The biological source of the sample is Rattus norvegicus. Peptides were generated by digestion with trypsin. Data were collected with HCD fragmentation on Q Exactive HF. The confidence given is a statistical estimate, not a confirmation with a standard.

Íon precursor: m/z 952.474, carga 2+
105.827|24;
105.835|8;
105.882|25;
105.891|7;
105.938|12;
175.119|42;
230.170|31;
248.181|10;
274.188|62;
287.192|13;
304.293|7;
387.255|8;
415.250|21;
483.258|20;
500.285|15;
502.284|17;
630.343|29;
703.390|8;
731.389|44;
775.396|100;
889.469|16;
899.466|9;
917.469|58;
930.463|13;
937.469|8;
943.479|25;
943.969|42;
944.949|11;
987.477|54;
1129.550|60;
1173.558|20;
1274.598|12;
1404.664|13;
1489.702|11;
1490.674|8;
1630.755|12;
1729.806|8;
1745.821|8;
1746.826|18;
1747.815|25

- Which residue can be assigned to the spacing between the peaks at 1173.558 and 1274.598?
  The gap equals 101.040 and corresponds to threonine (T), which has a residue mass of 101.048.

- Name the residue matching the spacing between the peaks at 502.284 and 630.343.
  Delta = 128.059; match: glutamine (Q) (residue mass 128.059).

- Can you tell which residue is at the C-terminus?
  Arginine [R].

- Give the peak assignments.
  175.12 = y1; 230.17 = intact tag; 274.19 = y2; 287.19 = b1; 387.26 = a2; 415.25 = b2; 483.26 = y4-NH3; 500.29 = y4; 502.28 = b3; 630.34 = b4; 731.39 = b5; 775.40 = y7; 889.47 = a6; 899.47 = b6-H2O; 917.47 = b6; 943.97 = prec-NH3^2; 987.48 = y9; 1129.55 = b8; 1173.56 = y10; 1274.60 = y11; 1404.66 = b11; 1489.70 = y13; 1630.76 = b13

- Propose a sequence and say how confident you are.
  [TMT6plex]-GQSQTWPDTSSPEVR
How sure: 99%

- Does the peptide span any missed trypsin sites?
  No, none.

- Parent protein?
  Serine/arginine repetitive matrix 2 (Srrm2, A0A8I6A2Y2), residues 1030 to 1044.

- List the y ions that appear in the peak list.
  y1, y2, y4, y7, y9, y10, y11 and y13.